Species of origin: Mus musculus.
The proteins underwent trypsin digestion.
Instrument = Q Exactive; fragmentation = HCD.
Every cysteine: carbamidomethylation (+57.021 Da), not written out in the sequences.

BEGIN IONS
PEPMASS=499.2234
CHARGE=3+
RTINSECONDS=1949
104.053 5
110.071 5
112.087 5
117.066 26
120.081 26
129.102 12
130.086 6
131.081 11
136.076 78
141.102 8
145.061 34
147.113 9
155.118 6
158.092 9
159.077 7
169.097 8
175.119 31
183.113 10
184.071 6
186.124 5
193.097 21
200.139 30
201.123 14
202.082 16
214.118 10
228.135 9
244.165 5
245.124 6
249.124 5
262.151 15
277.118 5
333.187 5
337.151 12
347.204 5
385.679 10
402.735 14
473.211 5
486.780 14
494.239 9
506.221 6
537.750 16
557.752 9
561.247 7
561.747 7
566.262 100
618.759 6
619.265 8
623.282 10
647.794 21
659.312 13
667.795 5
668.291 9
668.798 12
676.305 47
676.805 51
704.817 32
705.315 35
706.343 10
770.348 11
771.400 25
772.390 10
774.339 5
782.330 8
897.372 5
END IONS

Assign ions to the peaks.
- 175.119: y1
- 262.151: y2
- 333.187: y3
- 659.312: y5
- 774.339: y6
- 537.750: y9²⁺
- 566.262: y10²⁺
- 647.794: y11²⁺
- 676.305: y12²⁺
- 704.817: y13²⁺
- 145.061: b2
- 202.082: b3
- 158.092: y1-NH3
- 245.124: y2-NH3
- 557.752: y10-NH3²⁺
- 667.795: y12-NH3²⁺
- 184.071: b3-H2O
- 117.066: a2
- 131.081: AS-CO internal
- 159.077: AS internal
- 112.087: Imm-R-NH3
- 136.076: Imm-Y
- 668.291: y12-NH3²⁺ M+1
- 668.798: y12-NH3²⁺ M+2
- 676.805: y12²⁺ M+1
- 705.315: y13²⁺ M+1

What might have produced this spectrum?
1. SGGYGGSRDYYASR	99%

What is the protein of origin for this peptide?
Cold-inducible RNA-binding protein (Cirbp, P60824), residues 132 to 145.

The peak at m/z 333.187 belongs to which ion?
The signal at m/z 333.187 corresponds to y3, namely the last 3 residues (ASR), charge 1+.